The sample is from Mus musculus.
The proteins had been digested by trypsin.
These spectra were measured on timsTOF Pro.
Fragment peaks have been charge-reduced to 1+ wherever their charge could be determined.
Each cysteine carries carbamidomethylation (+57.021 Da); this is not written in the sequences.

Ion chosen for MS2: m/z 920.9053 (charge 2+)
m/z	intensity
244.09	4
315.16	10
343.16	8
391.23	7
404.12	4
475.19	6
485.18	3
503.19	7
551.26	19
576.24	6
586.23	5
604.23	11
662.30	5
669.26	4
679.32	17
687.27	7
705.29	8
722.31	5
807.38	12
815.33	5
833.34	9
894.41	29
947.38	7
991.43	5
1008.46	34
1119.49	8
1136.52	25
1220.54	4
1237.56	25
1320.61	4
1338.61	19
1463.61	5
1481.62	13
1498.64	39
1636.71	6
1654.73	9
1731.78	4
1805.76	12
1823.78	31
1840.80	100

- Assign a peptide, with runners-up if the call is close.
  GEGVCTTQNSQQCMLK [99%]

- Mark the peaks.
  y3: 391.23
y4: 551.26
y5: 679.32
y6: 807.38
y7: 894.41
y8: 1008.46
y9: 1136.52
y10: 1237.56
y11: 1338.61
y12: 1498.64
y14: 1654.73
b3: 244.09
b4: 343.16
b5: 503.19
b6: 604.23
b7: 705.29
b8: 833.34
b9: 947.38
y5-17: 662.30
y8-17: 991.43
y9-17: 1119.49
y10-17: 1220.54
y11-18: 1320.61
y12-17: 1481.62
y14-18: 1636.71
b5-18: 485.18
b6-18: 586.23
b7-18: 687.27
b8-18: 815.33
a4: 315.16
a5: 475.19
a6: 576.24
precursor: 1840.80

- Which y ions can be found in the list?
  y3, y4, y5, y6, y7, y8, y9, y10, y11, y12 and y14.

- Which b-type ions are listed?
  b3, b4, b5, b6, b7, b8 and b9.

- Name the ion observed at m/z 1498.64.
  The signal at m/z 1498.64 is annotated y12: the last 12 residues (CTTQNSQQCMLK), charge 1+.